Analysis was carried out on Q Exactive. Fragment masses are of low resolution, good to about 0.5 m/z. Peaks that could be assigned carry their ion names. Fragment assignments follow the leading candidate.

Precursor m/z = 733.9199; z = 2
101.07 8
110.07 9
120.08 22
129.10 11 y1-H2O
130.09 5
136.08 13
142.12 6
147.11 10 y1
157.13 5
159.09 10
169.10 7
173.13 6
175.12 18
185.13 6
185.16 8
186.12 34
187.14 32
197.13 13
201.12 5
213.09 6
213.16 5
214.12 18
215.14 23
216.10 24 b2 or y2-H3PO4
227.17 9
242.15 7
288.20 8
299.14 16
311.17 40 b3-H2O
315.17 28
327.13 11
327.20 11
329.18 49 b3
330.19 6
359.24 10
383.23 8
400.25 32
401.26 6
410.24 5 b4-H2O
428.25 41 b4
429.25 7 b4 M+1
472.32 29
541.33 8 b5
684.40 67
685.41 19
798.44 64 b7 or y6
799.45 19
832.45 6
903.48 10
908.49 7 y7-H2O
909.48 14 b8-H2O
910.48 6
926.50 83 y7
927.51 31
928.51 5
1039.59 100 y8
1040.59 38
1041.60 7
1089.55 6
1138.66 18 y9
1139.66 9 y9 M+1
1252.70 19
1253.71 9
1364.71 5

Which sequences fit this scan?
SKLVLKEELLS[+79.9663]K (prob. 90%)